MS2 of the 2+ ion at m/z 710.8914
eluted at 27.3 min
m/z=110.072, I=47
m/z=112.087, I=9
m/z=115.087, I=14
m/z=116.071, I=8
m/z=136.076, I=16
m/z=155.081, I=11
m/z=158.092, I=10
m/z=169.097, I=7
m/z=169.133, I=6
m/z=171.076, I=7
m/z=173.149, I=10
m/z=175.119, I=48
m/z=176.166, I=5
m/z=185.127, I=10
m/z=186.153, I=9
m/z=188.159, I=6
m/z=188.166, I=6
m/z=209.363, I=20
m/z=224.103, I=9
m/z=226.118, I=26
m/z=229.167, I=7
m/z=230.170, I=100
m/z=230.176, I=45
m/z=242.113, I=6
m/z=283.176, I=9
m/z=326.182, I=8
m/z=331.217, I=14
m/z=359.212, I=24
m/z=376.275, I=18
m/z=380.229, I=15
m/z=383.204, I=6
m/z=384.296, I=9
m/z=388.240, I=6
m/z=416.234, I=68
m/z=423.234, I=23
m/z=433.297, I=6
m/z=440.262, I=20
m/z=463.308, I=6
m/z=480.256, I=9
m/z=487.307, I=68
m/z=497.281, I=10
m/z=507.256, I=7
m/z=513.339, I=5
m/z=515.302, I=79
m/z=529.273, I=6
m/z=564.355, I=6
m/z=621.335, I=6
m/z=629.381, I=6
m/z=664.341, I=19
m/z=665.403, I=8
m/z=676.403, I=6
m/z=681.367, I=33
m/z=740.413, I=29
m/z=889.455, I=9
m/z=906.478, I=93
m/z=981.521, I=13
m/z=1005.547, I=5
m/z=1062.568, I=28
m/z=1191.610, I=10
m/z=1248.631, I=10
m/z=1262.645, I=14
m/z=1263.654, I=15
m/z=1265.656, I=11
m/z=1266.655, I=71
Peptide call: [TMT6plex]-EGVPQPSGPPAR 0.99
Elemental formula: C59[13C]4H102N17[15N]O19 | Calculated monoisotopic mass: 1419.7673 Da | Explained intensity: 63% | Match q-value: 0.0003 | Protein match: DNA excision repair protein ERCC-1 (ERCC1, P07992) | Residues: 8-19 | Species: Homo sapiens
Ion assignments:
m/z=110.072, I=47 none
m/z=112.087, I=9 immonium R-NH3
m/z=115.087, I=14 none
m/z=116.071, I=8 none
m/z=136.076, I=16 none
m/z=155.081, I=11 int(GP)
m/z=158.092, I=10 y1-NH3
m/z=169.097, I=7 int(PA)
m/z=169.133, I=6 none
m/z=171.076, I=7 none
m/z=173.149, I=10 none
m/z=175.119, I=48 y1
m/z=176.166, I=5 none
m/z=185.127, I=10 none
m/z=186.153, I=9 none
m/z=188.159, I=6 none
m/z=188.166, I=6 none
m/z=209.363, I=20 none
m/z=224.103, I=9 int(PSG-H2O)
m/z=226.118, I=26 int(PQ)
m/z=229.167, I=7 none
m/z=230.170, I=100 intact tag
m/z=230.176, I=45 none
m/z=242.113, I=6 int(PSG)
m/z=283.176, I=9 none
m/z=326.182, I=8 y3-NH3
m/z=331.217, I=14 a1
m/z=359.212, I=24 b1
m/z=376.275, I=18 none
m/z=380.229, I=15 none
m/z=383.204, I=6 none
m/z=384.296, I=9 none
m/z=388.240, I=6 a2
m/z=416.234, I=68 b2
m/z=423.234, I=23 y4-NH3
m/z=433.297, I=6 none
m/z=440.262, I=20 y4
m/z=463.308, I=6 none
m/z=480.256, I=9 y5-NH3
m/z=487.307, I=68 a3
m/z=497.281, I=10 y5
m/z=507.256, I=7 int(PSGPPA)
m/z=513.339, I=5 none
m/z=515.302, I=79 b3
m/z=529.273, I=6 none
m/z=564.355, I=6 none
m/z=621.335, I=6 none
m/z=629.381, I=6 none
m/z=664.341, I=19 y7-NH3
m/z=665.403, I=8 none
m/z=676.403, I=6 none
m/z=681.367, I=33 y7
m/z=740.413, I=29 b5
m/z=889.455, I=9 y9-NH3
m/z=906.478, I=93 y9
m/z=981.521, I=13 b8
m/z=1005.547, I=5 y10
m/z=1062.568, I=28 y11
m/z=1191.610, I=10 none
m/z=1248.631, I=10 none
m/z=1262.645, I=14 none
m/z=1263.654, I=15 none
m/z=1265.656, I=11 none
m/z=1266.655, I=71 none

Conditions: The specimen is from Homo sapiens. Sample conditions: run type: fraction series; material: cells; fraction: 2. The protease used was trypsin. Mass spectrometer Q Exactive HF, fragmentation HCD.